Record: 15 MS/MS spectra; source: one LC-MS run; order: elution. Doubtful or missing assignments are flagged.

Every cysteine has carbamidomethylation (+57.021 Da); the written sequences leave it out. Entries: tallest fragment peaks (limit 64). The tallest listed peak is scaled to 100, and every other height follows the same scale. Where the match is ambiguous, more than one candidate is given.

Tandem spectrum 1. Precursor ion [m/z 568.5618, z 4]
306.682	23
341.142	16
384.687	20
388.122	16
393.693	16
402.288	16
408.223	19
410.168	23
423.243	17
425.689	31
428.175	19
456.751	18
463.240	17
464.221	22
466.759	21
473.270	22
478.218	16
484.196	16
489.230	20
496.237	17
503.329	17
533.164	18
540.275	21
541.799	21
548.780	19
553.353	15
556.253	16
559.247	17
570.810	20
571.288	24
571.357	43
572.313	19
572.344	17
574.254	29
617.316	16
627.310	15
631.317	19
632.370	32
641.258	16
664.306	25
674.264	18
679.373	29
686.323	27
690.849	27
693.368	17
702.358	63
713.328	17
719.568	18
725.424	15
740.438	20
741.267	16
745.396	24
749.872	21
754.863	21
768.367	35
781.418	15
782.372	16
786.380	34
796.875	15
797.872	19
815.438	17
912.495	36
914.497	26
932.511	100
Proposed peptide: KDGTSPTVKPAASVSGGVETVKR
How sure: 0.90
Theoretical neutral mass: 2270.2230 Da; Cleavages seen: 8 of 22
Peak identities: y3 at 402.288 | y4 at 503.329 | y5 at 632.370 | y8 2+ at 423.243 | y9 at 932.511 | y9 2+ at 466.759 | y14 2+ at 679.373 | b5 at 489.230 | b9 at 914.497 | b11 2+ at 541.799

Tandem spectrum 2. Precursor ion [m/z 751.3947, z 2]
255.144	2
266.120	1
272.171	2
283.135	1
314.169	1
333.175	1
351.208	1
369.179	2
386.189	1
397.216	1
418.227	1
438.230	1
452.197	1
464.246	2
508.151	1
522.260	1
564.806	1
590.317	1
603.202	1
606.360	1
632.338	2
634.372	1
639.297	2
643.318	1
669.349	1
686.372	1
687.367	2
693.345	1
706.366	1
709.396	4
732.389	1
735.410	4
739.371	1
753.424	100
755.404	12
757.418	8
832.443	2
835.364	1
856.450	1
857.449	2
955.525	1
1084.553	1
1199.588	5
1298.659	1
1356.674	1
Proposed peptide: LREEAASVVEDVGK
How sure: 0.90
Theoretical neutral mass: 1500.7784 Da; Cleavages seen: 6 of 13
Peak identities: y4 at 418.227 | y8 at 832.443 | b8 at 856.450 | b9 at 955.525 | b10 at 1084.553 | b11 at 1199.588 | b12 at 1298.659 | b7-H2O at 739.371 | b13-H2O 2+ at 669.349

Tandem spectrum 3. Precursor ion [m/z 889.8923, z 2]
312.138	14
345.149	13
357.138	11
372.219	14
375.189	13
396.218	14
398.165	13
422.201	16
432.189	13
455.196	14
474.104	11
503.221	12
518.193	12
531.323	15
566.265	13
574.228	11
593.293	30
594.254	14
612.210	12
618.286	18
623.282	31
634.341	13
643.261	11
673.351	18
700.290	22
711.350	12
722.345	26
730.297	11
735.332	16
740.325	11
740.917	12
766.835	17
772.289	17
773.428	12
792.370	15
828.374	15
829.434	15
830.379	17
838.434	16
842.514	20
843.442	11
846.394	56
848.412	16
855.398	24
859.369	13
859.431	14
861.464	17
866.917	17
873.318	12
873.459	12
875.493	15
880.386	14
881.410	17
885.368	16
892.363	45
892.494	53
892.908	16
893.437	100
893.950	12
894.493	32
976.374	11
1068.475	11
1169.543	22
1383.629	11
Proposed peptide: YGGSSSATSSTAVGFDER
How sure: 0.90
Theoretical neutral mass: 1777.7755 Da; Cleavages seen: 6 of 17
Peak identities: y4 at 566.265 | y5 at 623.282 | y6 at 722.345 | y10 at 1068.475 | y11 at 1169.543 | b10 at 885.368

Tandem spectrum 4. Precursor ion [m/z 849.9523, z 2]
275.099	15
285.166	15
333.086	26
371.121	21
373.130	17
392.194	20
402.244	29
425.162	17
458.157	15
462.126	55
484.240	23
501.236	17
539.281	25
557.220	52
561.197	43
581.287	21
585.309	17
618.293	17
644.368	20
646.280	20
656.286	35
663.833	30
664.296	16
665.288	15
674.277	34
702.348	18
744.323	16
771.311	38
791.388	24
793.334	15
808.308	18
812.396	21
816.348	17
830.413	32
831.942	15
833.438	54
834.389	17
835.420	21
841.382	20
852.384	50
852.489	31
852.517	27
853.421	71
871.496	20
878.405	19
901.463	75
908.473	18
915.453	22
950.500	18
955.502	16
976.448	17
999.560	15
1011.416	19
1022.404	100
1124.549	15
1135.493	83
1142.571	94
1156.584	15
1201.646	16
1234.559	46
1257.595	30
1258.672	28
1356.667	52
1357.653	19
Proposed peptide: EPLTGTTQQVEIQVR
How sure: 0.90
Theoretical neutral mass: 1697.8948 Da; Cleavages seen: 6 of 14
Peak identities: y3 at 402.244 | y5 at 644.368 | y7 at 871.496 | y8 at 999.560 | y10 at 1201.646 | y11 at 1258.672 | b6-H2O at 581.287

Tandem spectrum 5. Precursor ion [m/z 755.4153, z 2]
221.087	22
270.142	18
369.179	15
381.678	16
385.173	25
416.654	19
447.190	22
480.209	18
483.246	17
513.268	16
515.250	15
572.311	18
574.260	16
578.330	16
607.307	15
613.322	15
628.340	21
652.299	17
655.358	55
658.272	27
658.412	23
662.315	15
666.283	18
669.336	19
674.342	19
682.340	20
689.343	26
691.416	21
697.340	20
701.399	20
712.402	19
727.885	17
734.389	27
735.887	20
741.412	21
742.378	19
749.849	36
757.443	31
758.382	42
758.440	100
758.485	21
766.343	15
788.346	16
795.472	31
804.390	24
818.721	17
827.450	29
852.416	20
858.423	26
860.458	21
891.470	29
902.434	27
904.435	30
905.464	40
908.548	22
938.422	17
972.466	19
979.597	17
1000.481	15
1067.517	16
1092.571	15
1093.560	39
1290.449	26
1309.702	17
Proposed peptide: TVSDQAIHLDLVAK
How sure: 0.90
Theoretical neutral mass: 1508.8199 Da; Cleavages seen: 5 of 13
Peak identities: y6 at 658.412 | y7 at 795.472 | y8 at 908.548 | y9 at 979.597 | y12 at 1309.702 | y12 2+ at 655.358 | b8 at 852.416 | b3-H2O at 270.142 | b4-H2O at 385.173 | b7-H2O at 697.340

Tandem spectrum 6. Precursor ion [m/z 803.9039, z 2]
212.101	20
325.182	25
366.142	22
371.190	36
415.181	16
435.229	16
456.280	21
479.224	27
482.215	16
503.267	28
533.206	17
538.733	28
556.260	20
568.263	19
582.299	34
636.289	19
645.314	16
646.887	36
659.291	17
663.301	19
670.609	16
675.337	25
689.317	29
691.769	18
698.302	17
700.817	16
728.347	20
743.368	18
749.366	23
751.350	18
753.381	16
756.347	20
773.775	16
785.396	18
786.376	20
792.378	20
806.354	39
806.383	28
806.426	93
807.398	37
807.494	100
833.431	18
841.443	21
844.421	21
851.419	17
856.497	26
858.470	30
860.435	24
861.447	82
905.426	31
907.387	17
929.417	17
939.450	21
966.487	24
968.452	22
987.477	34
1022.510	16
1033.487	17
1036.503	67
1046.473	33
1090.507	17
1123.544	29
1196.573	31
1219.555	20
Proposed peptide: ALADISPYTTAQEAR
How sure: 0.90
Theoretical neutral mass: 1605.7999 Da; Cleavages seen: 6 of 14
Peak identities: y4 at 503.267 | y6 at 675.337 | y8 at 939.450 | y9 at 1036.503 | y10 at 1123.544 | b4 at 371.190

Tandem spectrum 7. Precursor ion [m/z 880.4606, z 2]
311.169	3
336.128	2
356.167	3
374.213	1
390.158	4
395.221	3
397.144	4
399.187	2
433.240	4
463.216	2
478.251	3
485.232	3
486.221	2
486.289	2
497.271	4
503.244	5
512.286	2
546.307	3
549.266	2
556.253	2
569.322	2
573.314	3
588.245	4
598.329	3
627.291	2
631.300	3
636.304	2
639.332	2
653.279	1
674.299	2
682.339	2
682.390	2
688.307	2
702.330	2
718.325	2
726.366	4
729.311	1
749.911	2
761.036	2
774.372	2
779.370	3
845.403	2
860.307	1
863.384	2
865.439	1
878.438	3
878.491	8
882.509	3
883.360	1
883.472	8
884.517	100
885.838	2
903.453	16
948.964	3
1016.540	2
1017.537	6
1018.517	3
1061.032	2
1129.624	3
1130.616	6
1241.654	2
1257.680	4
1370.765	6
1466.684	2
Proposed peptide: SSSQLQLINEQVTNAK
How sure: 0.90
Theoretical neutral mass: 1758.9112 Da; Cleavages seen: 7 of 15
Peak identities: y4 at 433.240 | y8 at 903.453 | y9 at 1016.540 | y10 at 1129.624 | y11 at 1257.680 | y12 at 1370.765 | y13 2+ at 749.911 | b4 at 390.158 | b5 at 503.244 | b6 at 631.300 | b5-H2O at 485.232 | b5-NH3 at 486.221 | b7-H2O at 726.366

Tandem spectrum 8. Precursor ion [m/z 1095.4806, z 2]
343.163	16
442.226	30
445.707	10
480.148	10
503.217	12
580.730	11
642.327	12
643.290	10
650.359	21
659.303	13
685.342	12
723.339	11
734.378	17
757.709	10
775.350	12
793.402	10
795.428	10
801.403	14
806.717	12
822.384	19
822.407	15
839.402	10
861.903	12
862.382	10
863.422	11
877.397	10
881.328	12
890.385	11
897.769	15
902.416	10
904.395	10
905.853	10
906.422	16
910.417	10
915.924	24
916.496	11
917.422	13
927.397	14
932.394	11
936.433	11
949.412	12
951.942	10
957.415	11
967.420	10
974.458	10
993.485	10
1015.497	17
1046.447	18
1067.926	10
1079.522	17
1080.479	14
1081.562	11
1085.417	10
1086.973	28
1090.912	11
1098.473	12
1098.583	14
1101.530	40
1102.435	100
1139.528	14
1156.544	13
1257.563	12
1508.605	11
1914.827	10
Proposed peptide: FQALDNEDFSSDSSSGSIQR
How sure: 0.90
Theoretical neutral mass: 2188.9509 Da; Cleavages seen: 5 of 19
Peak identities: y7 at 734.378 | y9 at 936.433 | y12 at 1257.563 | y18 at 1914.827 | b9 at 1080.479 | y18-NH3 2+ at 949.412 | prec-NH3 2+ at 1086.973

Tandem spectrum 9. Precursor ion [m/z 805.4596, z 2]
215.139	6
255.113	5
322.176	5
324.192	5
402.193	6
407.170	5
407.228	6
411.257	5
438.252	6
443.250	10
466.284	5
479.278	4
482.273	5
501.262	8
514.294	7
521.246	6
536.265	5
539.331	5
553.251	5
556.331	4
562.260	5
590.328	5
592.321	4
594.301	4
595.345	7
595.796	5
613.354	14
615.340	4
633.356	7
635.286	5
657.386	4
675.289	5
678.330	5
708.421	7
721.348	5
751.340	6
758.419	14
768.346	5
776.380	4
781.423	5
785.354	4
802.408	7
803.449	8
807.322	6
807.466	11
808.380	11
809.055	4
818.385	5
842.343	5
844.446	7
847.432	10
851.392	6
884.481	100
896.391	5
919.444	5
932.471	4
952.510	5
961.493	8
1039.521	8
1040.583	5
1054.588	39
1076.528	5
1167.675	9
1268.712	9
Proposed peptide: EIVTLGIPSVSPIER
How sure: 0.90
Theoretical neutral mass: 1608.9087 Da; Cleavages seen: 6 of 14
Peak identities: y4 at 514.294 | y8 at 884.481 | y10 at 1054.588 | y11 at 1167.675 | y12 at 1268.712 | b4 at 443.250 | b5 at 556.331 | b6 at 613.354 | b3-H2O at 324.192 | b6-H2O at 595.345 | b7-H2O at 708.421 | a2 at 215.139

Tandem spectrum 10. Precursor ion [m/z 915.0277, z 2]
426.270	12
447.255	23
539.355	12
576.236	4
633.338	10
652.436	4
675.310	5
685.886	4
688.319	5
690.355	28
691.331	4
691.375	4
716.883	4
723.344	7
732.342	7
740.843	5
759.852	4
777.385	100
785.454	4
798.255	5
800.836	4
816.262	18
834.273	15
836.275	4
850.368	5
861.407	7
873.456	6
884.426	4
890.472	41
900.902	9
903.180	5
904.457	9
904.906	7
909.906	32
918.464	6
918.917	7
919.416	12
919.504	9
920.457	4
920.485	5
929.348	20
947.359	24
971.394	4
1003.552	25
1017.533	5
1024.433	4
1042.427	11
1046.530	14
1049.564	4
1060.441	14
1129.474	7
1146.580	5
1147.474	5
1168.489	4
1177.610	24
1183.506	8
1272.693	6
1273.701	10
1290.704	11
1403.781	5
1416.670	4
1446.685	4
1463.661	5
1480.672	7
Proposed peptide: IVNVLIGAYAQEGLIQK
How sure: 0.90
Theoretical neutral mass: 1828.0458 Da; Cleavages seen: 4 of 16
Peak identities: y9 at 1049.564 | y11 at 1177.610 | y12 at 1290.704 | y13 at 1403.781 | b4 at 426.270 | b5 at 539.355 | b6 at 652.436 | y12-H2O at 1272.693

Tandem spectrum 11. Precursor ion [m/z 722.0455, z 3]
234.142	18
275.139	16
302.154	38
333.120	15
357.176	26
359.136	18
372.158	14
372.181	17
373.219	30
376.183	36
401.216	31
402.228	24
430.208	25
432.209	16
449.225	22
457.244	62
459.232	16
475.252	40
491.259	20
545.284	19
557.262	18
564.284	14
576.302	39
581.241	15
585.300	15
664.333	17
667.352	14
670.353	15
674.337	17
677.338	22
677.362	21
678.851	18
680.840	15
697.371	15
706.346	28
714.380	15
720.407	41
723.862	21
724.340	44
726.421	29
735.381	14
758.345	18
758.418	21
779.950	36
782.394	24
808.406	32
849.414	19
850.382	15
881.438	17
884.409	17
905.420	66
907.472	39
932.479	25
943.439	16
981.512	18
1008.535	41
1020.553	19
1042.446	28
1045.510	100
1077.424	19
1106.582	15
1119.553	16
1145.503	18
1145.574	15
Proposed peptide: ARPEVNNLSYLVMLQAMSK
How sure: 0.90
Theoretical neutral mass: 2163.1180 Da; Cleavages seen: 8 of 18
Peak identities: y2 at 234.142 | y5 at 564.284 | y6 at 677.362 | y7 at 808.406 | y8 at 907.472 | y9 at 1020.553 | b6 at 667.352 | b9 at 981.512 | b9 2+ at 491.259 | b12-NH3 2+ at 670.353 | b13-H2O 2+ at 735.381

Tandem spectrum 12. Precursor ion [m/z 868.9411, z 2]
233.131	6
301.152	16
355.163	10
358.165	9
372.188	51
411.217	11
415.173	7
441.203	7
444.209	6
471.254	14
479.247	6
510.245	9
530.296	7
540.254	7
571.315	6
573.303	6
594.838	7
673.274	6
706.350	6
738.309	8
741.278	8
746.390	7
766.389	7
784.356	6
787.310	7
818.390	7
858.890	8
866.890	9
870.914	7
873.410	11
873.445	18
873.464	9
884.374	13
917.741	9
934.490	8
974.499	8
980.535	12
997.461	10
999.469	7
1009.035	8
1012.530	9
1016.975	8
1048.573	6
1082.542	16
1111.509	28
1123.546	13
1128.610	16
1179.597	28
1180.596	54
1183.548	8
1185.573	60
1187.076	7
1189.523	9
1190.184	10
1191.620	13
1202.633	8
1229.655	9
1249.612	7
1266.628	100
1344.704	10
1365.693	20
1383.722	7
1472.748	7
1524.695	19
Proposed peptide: SVNAVSPSQFWM[+15.9949]VLR
How sure: 0.90
Theoretical neutral mass: 1735.8716 Da; Cleavages seen: 5 of 14
Peak identities: y8 at 1082.542 | y9 at 1179.597 | y10 at 1266.628 | y11 at 1365.693 | b3 at 301.152 | b4 at 372.188 | b5 at 471.254 | y10-CH4SO at 1202.633 | y10-NH3 at 1249.612 | b4-NH3 at 355.163 | b11-H2O at 1185.573

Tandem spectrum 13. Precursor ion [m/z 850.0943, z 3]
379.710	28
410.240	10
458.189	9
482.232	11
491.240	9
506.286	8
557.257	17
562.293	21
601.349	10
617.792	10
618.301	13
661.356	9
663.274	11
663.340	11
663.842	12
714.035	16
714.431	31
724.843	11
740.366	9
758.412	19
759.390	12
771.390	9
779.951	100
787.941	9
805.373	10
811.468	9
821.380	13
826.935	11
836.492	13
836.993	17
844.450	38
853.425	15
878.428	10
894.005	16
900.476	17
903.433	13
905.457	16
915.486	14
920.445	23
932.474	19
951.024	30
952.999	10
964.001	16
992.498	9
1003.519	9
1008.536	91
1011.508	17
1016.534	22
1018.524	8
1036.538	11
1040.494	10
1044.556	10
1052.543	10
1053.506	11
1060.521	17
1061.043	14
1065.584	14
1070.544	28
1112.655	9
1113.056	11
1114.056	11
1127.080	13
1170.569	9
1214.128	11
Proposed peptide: AVASVAVAAASEIEAESSEITGSGSVR
How sure: 0.60
Peak identities: y6 at 562.293 | y7 at 663.340 | y10 at 992.498 | b10 at 811.468 | y8-H2O at 758.412 | y8-NH3 at 759.390 | y8-H2O 2+ at 379.710 | b5-H2O at 410.240

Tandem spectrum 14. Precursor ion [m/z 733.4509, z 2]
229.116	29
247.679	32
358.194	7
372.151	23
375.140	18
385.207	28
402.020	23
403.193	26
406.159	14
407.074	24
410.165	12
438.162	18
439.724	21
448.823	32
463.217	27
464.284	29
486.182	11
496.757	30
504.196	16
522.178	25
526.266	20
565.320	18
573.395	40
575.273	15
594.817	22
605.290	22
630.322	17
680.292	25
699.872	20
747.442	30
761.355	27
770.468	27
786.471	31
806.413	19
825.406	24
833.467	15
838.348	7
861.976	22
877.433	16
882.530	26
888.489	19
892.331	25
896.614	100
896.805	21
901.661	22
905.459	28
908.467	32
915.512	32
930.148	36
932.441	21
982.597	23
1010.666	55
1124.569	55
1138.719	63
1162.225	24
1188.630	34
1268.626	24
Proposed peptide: DLVGANPIILVITK
How sure: 0.90
Theoretical neutral mass: 1464.8916 Da; Cleavages seen: 6 of 13
Peak identities: y5 at 573.395 | y8 at 896.614 | y9 at 1010.666 | y11 at 1138.719 | b2 at 229.116 | b4 at 385.207

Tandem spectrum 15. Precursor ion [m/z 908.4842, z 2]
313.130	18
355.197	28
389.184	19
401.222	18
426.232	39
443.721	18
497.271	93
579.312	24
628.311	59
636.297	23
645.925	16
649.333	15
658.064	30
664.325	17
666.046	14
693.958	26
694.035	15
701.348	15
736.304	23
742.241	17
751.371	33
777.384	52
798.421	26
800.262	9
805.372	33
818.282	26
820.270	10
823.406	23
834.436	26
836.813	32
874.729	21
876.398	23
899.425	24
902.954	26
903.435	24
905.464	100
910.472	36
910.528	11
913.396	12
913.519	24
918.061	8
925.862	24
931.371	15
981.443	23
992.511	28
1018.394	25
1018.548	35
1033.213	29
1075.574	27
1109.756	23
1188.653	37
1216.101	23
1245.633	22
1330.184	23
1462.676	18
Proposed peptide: [+42.0106]-AVAAAAMIGLPQAYLEGK
How sure: 0.90
Theoretical neutral mass: 1814.9601 Da; Cleavages seen: 7 of 17
Peak identities: y8 at 905.464 | y9 at 1018.548 | y10 at 1075.574 | y11 at 1188.653 | b4 at 355.197 | b5 at 426.232 | b6 at 497.271 | b7 at 628.311 | b9 at 798.421

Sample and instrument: The sample derives from Arabidopsis thaliana. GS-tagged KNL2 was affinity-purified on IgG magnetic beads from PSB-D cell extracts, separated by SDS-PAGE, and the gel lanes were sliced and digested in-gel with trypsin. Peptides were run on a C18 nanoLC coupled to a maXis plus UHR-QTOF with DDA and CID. Recorded for this sample: extract: IgG bead affinity purification, in-gel tryptic digest. The proteins had been digested by trypsin. Instrument = maXis.